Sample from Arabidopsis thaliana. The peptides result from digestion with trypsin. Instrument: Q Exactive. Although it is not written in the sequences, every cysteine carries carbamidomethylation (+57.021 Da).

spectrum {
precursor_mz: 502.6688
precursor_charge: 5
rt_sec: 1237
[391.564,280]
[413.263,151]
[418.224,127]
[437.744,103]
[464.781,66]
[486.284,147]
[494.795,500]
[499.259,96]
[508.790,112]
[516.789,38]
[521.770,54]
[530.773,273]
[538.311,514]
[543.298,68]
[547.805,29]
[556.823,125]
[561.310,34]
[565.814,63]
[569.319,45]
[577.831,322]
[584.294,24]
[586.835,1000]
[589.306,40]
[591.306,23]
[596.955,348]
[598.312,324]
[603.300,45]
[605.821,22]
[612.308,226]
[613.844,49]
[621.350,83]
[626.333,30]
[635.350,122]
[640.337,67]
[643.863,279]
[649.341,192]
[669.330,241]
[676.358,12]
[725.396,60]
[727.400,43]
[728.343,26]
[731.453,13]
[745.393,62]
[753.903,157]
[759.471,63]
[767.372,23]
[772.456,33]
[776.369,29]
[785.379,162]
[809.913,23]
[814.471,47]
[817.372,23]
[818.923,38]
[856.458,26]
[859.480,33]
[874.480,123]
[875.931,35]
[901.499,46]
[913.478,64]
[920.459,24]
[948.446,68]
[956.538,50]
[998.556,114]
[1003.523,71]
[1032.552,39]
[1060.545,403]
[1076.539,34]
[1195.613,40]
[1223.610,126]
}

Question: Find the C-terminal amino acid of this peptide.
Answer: Arginine, R.

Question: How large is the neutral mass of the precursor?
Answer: 2508.308 Da [(m/z − 1.00728) × 5].

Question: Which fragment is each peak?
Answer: [(413.263, "y(7)++"), (494.795, "y(8)++"), (538.311, "y(9)++"), (586.835, "y(10)++"), (391.564, "y(10)+++"), (643.863, "y(11)++"), (725.396, "y(12)++"), (753.903, "y(13)++"), (875.931, "y(15)++"), (584.294, "y(15)+++"), (745.393, "y(19)+++"), (874.480, "b(7)"), (437.744, "b(7)++"), (1003.523, "b(8)"), (1060.545, "b(9)"), (530.773, "b(9)++"), (1223.610, "b(10)"), (612.308, "b(10)++"), (669.330, "b(11)++"), (486.284, "y(8)-NH3++"), (577.831, "y(10)-H2O++"), (635.350, "y(11)-NH3++"), (809.913, "y(14)-NH3++"), (521.770, "b(9)-H2O++"), (603.300, "b(10)-H2O++"), (1032.552, "a(9)"), (1195.613, "a(10)"), (499.259, "prec-NH3^5")]

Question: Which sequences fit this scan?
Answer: FKERVVDEGYNPSYGARPLRR (high)